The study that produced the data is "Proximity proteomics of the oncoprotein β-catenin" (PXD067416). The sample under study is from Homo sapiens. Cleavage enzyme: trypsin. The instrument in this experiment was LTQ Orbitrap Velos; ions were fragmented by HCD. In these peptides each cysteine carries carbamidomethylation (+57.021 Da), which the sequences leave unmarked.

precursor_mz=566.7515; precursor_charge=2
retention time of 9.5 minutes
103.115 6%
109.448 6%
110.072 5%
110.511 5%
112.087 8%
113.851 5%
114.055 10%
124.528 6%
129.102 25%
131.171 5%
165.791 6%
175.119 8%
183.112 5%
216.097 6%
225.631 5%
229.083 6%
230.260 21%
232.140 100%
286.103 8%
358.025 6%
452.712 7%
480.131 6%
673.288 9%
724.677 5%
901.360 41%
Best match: [+42.0106]-ADGGSERADGR (99%)
PTMs: acetylation on the N-terminus | Theoretical neutral mass: 1131.4905 Da | Error: -1.8 ppm | Intensity explained: 59% | Species: Homo sapiens | Neutral mass: 1131.488 Da | Stretches of unproven order: G4-D9
Fragment ions:
175.12: y1
232.14: y2
452.71: y9++
114.06: b1
229.08: b2
286.10: b3
901.36: b9
112.09: imm R-NH3